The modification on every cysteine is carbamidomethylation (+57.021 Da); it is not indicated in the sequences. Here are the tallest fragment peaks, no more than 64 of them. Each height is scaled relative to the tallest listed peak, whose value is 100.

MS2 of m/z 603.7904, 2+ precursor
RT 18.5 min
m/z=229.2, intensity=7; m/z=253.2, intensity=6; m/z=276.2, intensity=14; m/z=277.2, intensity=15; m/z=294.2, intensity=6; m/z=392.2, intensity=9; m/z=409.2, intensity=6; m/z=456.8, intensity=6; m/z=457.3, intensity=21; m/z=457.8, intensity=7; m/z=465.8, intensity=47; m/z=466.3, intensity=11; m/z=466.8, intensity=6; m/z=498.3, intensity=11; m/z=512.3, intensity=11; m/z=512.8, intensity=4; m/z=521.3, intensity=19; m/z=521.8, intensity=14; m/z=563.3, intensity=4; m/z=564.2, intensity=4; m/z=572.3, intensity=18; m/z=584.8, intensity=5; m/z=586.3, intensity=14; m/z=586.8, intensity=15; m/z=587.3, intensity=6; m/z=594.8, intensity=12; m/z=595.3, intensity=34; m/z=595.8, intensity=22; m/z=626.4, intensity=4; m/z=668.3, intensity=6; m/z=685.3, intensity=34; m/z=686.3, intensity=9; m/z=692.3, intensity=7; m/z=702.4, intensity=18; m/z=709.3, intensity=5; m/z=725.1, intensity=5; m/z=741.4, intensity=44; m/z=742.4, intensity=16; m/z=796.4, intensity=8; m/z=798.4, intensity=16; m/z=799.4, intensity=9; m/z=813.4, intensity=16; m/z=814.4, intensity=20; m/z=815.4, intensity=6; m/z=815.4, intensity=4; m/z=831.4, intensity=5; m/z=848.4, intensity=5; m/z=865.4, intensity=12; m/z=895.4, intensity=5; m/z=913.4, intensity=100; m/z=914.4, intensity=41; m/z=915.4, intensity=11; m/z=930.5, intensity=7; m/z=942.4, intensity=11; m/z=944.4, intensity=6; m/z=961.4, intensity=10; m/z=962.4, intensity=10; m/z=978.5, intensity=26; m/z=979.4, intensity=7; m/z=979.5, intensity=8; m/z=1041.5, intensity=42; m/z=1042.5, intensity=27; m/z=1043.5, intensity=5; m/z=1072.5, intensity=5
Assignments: 229.2 is b2 | 276.2 is y2-H2O | 277.2 is y2-NH3 | 294.2 is y2 | 392.2 is y3-NH3 | 409.2 is y3 | 457.3 is b8++ | 466.3 is y4 | 498.3 is b4 | 521.3 is b9++ | 563.3 is y5-H2O | 594.8 is prec-H2O++ | 626.4 is b5 | 692.3 is y6-NH3 | 709.3 is y6 | 741.4 is b6 | 742.4 is b6 13C | 798.4 is b7 | 799.4 is b7 13C | 848.4 is y7-NH3 | 865.4 is y7 | 895.4 is b8-H2O | 913.4 is b8 | 914.4 is b8 13C | 961.4 is y8-NH3 | 978.5 is y8 | 979.4 is y8 13C | 1041.5 is b9 | 1042.5 is b9 13C
Top hit: VEIRQDGDQF [confident]
PTMs: none; Formula: C51H79N15O19; Theoretical neutral mass: 1205.5677 Da; Mass error: -1.2 ppm; Matched intensity: 55%; Backbone bonds with an ion: 8 of 9; Species: Homo sapiens; Measured neutral mass: 1205.566 Da; Cleavage: one end was not made by the enzyme; Stretches of unproven order: V1-E2

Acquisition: Species sampled: Homo sapiens. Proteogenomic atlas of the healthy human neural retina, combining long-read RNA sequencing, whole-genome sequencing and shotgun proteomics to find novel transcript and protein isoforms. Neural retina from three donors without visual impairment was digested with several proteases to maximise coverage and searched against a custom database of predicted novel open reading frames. Sample details: material: neural retina; clinical group: healthy (no visual impairment). The sample was digested using chymotrypsin. MS used: timsTOF Pro 2. Low-resolution MS/MS; allow 0.5 m/z on fragment masses.